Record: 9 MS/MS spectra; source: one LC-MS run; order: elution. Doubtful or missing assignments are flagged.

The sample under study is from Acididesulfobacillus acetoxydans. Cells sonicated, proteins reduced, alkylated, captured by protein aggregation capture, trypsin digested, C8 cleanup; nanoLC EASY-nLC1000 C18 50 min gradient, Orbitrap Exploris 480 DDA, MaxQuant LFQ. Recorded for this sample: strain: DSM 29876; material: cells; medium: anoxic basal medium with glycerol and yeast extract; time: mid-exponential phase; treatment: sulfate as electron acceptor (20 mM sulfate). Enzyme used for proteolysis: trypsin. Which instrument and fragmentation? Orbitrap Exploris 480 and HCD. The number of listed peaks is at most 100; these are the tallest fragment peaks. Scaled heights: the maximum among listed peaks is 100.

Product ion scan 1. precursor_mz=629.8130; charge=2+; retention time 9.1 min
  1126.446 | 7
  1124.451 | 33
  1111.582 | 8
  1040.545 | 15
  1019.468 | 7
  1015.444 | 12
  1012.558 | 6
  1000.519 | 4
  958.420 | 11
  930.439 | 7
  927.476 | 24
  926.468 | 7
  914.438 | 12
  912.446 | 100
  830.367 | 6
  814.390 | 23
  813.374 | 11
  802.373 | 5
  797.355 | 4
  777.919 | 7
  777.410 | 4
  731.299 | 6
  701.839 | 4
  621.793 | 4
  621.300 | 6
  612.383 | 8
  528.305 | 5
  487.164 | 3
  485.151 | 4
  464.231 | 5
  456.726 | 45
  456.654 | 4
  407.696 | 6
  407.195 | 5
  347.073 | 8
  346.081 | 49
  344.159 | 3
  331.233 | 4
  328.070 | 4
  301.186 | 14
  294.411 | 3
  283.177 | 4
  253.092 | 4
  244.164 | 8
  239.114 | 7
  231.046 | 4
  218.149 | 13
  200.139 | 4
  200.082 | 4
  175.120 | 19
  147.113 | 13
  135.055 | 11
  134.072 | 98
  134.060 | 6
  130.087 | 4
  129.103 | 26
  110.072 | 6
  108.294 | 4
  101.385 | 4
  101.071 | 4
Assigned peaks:
ion	m/z
y1	147.113
y2	244.164
y3	301.186
b7	731.299
b8	830.367
b9	958.420
b10	1015.444
y1-H2O	129.103
y1-NH3	130.087
y3-H2O	283.177
a8	802.373
immonium Q	101.071
Rank 1: M[Oxidation]E[Dehydrated]GNTVTVQGPK
Probability: 25%
Could also be: M[Oxidation]EGNTVT[Dehydrated]VQGPK [5%]; M[Oxidation]EGNT[Dehydrated]VTVQGPK [5%]

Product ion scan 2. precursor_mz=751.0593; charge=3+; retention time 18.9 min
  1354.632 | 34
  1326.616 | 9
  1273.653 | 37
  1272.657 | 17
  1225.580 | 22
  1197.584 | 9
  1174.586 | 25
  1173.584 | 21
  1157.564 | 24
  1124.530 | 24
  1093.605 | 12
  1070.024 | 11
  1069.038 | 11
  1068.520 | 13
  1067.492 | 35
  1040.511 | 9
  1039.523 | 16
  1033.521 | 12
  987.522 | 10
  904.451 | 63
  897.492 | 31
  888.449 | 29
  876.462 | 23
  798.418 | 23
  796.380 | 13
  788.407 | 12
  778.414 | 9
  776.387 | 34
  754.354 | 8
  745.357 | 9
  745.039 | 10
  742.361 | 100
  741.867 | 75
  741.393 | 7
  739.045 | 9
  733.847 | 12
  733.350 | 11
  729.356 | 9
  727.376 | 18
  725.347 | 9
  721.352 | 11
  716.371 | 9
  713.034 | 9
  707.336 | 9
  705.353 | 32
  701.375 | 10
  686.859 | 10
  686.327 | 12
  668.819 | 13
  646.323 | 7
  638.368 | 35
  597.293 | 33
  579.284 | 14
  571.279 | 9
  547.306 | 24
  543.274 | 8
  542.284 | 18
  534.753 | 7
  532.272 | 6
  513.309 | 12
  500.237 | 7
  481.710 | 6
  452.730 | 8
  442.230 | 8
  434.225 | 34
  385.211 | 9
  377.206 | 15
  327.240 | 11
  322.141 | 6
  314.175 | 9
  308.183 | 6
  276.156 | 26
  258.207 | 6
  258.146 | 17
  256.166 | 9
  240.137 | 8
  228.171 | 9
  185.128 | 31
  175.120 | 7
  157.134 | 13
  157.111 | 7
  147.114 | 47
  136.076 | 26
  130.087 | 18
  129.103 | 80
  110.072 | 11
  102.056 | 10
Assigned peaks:
ion	m/z
y1	147.114
y6	727.376
y7	798.418
y8	897.492
y10	1093.605
y10²⁺	547.306
y19²⁺	1033.521
y20²⁺	1069.038
y20³⁺	713.034
b2	185.128
b3	314.175
b4	385.211
b5	500.237
b6	686.327
b11	1157.564
b11²⁺	579.284
y1-H2O	129.103
y1-NH3	130.087
b8-H2O²⁺	434.225
a2	157.134
precursor-NH3³⁺	745.039
immonium E	102.056
immonium H	110.072
Rank 1: LAEADWKATGNPVVAHEVTNK at M+1
Probability: 99%
Modified residues: none | From protein: Leu/Ile/Val-binding protein family signature (DEACI_1620, A0A8S0XWE0) | Position in protein: 197-217 | Protein's organism: Acididesulfobacillus acetoxydans | Order not fixed by the main ion series: K7-N11, P12-V13, H16-N20

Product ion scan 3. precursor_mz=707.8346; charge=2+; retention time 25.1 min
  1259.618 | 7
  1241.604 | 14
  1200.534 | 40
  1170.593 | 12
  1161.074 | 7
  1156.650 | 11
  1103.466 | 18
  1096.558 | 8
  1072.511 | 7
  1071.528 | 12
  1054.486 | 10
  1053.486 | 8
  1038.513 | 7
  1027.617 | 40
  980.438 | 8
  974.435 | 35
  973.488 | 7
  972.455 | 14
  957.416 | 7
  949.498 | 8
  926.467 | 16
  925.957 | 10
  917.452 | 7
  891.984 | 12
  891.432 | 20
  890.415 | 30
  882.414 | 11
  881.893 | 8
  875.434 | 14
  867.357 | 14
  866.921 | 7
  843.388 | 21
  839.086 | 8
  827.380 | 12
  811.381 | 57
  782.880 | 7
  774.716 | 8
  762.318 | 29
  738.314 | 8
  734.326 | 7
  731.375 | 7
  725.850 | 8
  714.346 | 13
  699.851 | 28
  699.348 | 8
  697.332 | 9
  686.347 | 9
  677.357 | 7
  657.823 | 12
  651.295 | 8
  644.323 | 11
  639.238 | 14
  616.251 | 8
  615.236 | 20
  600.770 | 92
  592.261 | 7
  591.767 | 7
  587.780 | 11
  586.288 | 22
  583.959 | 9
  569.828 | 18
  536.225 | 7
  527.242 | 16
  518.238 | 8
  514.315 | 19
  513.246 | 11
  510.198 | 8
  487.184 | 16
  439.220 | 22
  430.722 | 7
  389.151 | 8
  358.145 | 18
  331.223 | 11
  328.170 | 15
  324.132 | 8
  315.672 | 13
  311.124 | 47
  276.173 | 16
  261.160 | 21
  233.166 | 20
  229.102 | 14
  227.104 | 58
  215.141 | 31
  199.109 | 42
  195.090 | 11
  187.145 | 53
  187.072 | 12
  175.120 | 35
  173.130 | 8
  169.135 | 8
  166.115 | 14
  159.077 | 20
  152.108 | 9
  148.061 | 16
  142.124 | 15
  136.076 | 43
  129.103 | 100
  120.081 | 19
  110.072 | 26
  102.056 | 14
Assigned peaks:
ion	m/z
y1	148.061
y2	311.124
y3	439.220
y4	586.288
y5	714.346
y6	843.388
y7	974.435
y8	1103.466
y9	1200.534
y9²⁺	600.770
y10²⁺	651.295
b2	215.141
y5-NH3	697.332
y7-NH3	957.416
y9-H2O²⁺	591.767
y9-NH3²⁺	592.261
b7-H2O	811.381
a2	187.145
internal PEM	358.145
internal MEQ	389.151
internal PEME	487.184
internal PEMEQF	762.318
immonium E	102.056
immonium F	120.081
immonium Y	136.076
Rank 1: LTPEMEQFKYE
Probability: 99%
Modified residues: none | Precursor mass error: +4.3 ppm | From protein: Small acid-soluble spore protein, alpha/beta-type, conserved site (DEACI_0850, A0A8S0X0S5) | Position in protein: 11-21 | Protein's organism: Acididesulfobacillus acetoxydans | Order not fixed by the main ion series: none

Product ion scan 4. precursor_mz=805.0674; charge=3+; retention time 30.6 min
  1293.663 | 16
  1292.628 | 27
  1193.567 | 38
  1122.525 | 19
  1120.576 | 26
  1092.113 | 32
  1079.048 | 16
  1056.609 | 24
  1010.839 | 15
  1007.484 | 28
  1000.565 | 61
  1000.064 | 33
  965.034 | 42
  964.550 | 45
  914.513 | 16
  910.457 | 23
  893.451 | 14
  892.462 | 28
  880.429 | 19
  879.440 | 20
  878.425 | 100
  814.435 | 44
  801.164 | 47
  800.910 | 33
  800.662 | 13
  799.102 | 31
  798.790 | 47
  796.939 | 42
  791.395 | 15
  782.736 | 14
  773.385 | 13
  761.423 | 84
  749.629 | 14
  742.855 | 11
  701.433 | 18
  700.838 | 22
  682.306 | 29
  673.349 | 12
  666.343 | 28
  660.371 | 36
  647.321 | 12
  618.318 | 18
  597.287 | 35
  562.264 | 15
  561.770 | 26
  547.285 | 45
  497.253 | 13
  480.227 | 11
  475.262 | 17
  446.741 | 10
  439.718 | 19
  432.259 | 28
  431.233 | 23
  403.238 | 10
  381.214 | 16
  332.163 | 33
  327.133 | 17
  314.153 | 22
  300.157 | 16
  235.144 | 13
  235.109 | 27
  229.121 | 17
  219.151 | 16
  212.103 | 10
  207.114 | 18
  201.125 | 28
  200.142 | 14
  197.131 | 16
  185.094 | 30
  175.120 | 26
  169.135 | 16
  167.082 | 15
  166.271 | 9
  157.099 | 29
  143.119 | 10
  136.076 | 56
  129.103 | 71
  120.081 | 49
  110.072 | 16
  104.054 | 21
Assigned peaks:
ion	m/z
y1	175.120
y4	480.227
y6	682.306
y8	878.425
y8²⁺	439.718
b10	1122.525
b10²⁺	561.770
b11	1193.567
b11²⁺	597.287
b12	1292.628
y8-CH4SO	814.435
internal EAV	300.157
immonium M	104.054
immonium Y	136.076
Rank 1: GYRPLYAGDEAVLEPVMAAM[Oxidation]SR at M+1
Probability: 85%
Could also be: GYRPLYAGDEAVLEPVM[Oxidation]AAMSR at M+1 [5%]
Modified residues: oxidation on M20 | From protein: Acetolactate synthase (DEACI_2360, A0A8S0VX83) | Position in protein: 180-201 | Protein's organism: Acididesulfobacillus acetoxydans | Order not fixed by the main ion series: G1-E10, L13-E14, P15-V16, M17-A18, A19-S21

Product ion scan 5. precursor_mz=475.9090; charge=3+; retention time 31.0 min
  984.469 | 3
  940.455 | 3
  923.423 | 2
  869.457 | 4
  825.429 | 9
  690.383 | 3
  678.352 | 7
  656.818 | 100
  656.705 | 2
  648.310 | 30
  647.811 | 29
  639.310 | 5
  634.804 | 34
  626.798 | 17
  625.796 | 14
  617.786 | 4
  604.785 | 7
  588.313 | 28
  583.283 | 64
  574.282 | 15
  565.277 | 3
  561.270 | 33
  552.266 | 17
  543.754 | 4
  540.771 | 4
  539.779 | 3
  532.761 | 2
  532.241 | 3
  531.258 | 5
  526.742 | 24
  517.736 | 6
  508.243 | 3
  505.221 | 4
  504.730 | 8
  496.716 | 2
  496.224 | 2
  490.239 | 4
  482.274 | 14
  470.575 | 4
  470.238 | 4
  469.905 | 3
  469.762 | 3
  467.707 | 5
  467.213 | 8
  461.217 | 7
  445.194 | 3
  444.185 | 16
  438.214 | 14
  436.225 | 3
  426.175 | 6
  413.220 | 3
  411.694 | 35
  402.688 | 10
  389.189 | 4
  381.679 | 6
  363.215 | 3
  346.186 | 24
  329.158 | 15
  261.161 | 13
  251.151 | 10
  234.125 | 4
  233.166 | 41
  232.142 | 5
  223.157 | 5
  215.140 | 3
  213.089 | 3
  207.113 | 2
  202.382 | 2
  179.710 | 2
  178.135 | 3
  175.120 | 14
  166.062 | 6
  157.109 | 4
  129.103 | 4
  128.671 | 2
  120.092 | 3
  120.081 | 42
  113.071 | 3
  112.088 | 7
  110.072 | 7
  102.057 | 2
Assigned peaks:
ion	m/z
y1	175.120
y2	232.142
y3	346.186
y7²⁺	411.694
y9²⁺	526.742
y10²⁺	583.283
y10³⁺	389.189
y11²⁺	656.818
y11³⁺	438.214
b2	261.161
y1-H2O	157.109
y3-NH3	329.158
y7-H2O²⁺	402.688
y8-H2O²⁺	467.213
y8-NH3²⁺	467.707
y9-H2O²⁺	517.736
y10-H2O²⁺	574.282
y11-H2O²⁺	647.811
y11-NH3²⁺	648.310
a2	233.166
precursor-H2O³⁺	469.905
precursor-NH3³⁺	470.238
internal IT	215.140
immonium E	102.057
immonium R-NH3	112.088
immonium F	120.081
precursor-NH3³⁺ iso1	470.575
Rank 1: IFITEPLLDNGR + a calcium ion in place of two protons (+37.947 Da) (site open)
Probability: 90%
From protein: Adenylyl-sulfate reductase (DEACI_0465, A0A8S0XAH9) | Position in protein: 160-171 | Protein's organism: Acididesulfobacillus acetoxydans

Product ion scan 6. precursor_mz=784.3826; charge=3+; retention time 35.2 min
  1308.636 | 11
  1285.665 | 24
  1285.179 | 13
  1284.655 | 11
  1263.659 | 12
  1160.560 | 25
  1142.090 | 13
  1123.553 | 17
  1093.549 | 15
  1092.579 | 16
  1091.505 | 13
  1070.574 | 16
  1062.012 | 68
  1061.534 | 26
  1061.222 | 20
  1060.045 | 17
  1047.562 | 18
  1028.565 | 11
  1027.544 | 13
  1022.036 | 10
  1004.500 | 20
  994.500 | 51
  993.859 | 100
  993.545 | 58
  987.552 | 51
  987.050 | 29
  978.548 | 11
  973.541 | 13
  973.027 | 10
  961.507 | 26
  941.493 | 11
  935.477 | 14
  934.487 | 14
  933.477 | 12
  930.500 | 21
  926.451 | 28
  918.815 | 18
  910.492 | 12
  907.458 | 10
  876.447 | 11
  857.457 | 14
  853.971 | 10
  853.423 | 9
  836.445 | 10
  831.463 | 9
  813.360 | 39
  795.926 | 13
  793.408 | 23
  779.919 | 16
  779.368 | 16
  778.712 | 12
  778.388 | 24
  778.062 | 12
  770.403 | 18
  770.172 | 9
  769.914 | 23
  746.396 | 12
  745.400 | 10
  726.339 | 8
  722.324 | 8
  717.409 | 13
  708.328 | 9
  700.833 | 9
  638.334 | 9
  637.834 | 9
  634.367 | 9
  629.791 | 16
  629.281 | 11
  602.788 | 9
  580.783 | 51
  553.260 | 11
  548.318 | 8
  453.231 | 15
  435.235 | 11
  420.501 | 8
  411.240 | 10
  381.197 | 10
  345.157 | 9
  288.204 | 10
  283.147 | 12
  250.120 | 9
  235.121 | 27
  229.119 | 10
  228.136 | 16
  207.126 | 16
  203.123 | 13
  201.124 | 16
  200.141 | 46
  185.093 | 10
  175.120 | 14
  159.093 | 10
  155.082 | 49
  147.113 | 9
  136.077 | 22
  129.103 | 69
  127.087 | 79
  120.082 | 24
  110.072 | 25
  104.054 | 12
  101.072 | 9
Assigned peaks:
ion	m/z
y1	175.120
y3	435.235
y4	548.318
y6	793.408
y8	1092.579
y10	1308.636
b2	228.136
b11²⁺	629.281
b12²⁺	722.324
a2	200.141
immonium M	104.054
immonium H	110.072
immonium F	120.082
immonium Y	136.077
immonium W	159.093
Rank 1: NLDSNGRFHTDWLNMIYPR at M+2
Probability: 55%

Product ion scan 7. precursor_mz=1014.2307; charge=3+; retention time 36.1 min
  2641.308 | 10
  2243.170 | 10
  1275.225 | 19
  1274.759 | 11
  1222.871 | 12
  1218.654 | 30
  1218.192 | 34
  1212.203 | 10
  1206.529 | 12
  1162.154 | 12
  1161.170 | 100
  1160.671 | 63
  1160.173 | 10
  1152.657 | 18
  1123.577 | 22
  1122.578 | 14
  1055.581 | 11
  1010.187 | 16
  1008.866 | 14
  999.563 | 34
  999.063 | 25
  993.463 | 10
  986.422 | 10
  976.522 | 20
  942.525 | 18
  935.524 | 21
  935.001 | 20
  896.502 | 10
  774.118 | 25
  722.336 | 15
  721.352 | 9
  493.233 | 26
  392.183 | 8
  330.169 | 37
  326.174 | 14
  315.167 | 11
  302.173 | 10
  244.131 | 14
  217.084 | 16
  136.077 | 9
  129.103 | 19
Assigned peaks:
ion	m/z
y10	1122.578
y17²⁺	935.001
y18²⁺	999.063
y19²⁺	1055.581
y21²⁺	1160.671
y22²⁺	1218.192
b2	217.084
b3	330.169
b4	493.233
b6	721.352
a3	302.173
internal LDP	326.174
internal DIY	392.183
immonium Y	136.077
y18²⁺ iso1	999.563
y21²⁺ iso1	1161.170
Rank 1: TDIYLDPLIKPLGVN[Deamidated]HKFGAEVLETTR
Probability: 25%
Could also be: TDIYLDPLIKPLGVNHKFGAEVLETTR[Deamidated] [5%]

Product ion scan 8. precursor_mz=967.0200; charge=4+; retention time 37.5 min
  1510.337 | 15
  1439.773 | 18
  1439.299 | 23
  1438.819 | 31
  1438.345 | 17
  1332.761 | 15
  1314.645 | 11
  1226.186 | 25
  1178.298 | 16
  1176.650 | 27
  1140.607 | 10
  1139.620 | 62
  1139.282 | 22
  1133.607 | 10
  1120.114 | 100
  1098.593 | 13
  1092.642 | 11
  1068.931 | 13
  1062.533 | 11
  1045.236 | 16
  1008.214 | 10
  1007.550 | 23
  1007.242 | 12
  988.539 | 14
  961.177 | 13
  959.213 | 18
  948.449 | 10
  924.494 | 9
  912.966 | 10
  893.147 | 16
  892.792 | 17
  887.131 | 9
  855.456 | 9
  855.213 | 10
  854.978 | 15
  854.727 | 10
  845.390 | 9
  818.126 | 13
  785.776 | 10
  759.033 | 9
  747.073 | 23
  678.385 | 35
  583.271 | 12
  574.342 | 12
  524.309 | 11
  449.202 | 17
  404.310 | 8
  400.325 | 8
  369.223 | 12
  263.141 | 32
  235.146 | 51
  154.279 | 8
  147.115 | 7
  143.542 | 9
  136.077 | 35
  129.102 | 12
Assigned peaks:
ion	m/z
y6	574.342
y12²⁺	678.385
y21²⁺	1120.114
y21³⁺	747.073
y22²⁺	1176.650
y23²⁺	1226.186
y27³⁺	959.213
y29²⁺	1510.337
y29³⁺	1007.242
y33³⁺	1139.282
b2	263.141
b4	449.202
b8	845.390
b13	1314.645
a2	235.146
internal PDLVV	524.309
immonium Y	136.077
y33³⁺ iso1	1139.620
Rank 1: YVADPDALGSPDLVVIPGSKNTLADLRFLHDSGLAAR at M+1
Probability: 90%
Modified residues: none | From protein: Cobyric acid synthase (cobQ, A0A8S0W8L8) | Position in protein: 511-547 | Protein's organism: Acididesulfobacillus acetoxydans | Order not fixed by the main ion series: Y1-V2, A3-D4, P5-L8, G9-S10, P11-L13, P17-D25, L26-D31, S32-R37

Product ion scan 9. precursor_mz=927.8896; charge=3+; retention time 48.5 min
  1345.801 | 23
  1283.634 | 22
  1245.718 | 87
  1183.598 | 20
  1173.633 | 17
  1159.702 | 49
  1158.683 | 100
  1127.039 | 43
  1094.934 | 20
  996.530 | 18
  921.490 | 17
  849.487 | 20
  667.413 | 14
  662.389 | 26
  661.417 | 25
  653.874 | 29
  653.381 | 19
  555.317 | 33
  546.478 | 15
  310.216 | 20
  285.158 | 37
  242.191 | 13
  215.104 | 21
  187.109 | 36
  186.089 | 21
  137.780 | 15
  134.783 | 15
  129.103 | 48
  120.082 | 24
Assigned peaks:
ion	m/z
y5	661.417
y7	849.487
y10	1158.683
y11	1245.718
b2	186.089
b3	285.158
b9	996.530
b10²⁺	555.317
b12²⁺	662.389
b12-H2O²⁺	653.381
b12-NH3²⁺	653.874
internal VS	187.109
internal PVI	310.216
Rank 1: ANVIKPMNQILTLVSPVISTPLYLR at M+1
Probability: 90%
Modified residues: none | From protein: Probable membrane transporter protein (DEACI_1329, A0A8S0XB26) | Position in protein: 50-74 | Protein's organism: Acididesulfobacillus acetoxydans | Order not fixed by the main ion series: A1-N2, I4-Q9, L11-T12, L13-V14, P16-I18, S19-T20, P21-R25